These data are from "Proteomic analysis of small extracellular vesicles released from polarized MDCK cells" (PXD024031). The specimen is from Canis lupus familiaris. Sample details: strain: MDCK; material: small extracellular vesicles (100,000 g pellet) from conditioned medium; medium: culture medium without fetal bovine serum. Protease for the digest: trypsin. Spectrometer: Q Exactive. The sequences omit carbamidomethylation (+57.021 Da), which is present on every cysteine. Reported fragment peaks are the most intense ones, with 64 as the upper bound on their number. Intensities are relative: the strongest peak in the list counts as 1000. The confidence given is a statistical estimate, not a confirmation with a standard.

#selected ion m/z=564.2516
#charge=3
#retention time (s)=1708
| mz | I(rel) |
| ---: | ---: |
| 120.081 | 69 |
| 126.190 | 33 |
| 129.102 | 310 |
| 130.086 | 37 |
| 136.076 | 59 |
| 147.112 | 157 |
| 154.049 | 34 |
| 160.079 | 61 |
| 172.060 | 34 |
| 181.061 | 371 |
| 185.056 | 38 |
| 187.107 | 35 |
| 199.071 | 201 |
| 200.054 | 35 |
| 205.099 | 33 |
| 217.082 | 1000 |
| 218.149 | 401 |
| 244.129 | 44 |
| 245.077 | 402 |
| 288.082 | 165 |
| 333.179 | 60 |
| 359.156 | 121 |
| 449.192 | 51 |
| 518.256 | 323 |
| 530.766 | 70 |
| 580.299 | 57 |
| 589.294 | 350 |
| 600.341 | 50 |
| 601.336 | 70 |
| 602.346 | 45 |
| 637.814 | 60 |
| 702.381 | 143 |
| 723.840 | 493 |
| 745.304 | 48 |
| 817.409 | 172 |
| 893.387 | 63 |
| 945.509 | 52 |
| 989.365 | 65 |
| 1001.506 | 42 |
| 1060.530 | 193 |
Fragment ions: 147.11 (y(1)), 218.15 (y(2)), 333.18 (y(3)), 518.26 (y(5)), 589.29 (y(6)), 702.38 (y(7)), 817.41 (y(8)), 945.51 (y(9)), 1060.53 (y(10)), 530.77 (y(10)^2), 580.30 (y(11)^2), 637.81 (y(12)^2), 723.84 (y(14)^2), 245.08 (b(2)), 989.37 (b(9)), 129.10 (y(1)-H2O), 130.09 (y(1)-NH3), 217.08 (a(2)), 244.13 (int. DK), 288.08 (int. GDD), 359.16 (int. DKD)
Putative peptide: DEGDDVDKDLAGQDAK (prob. 99%)
Modified residues: none | Chemical formula: C67H107N19O32 | Theoretical neutral mass: 1689.7330 Da | Mass error: +0.0 ppm | Explained intensity: 77% | Bonds covered: 12 of 15 | Stretches of unproven order: D1-E2, G3-D4, G12-Q13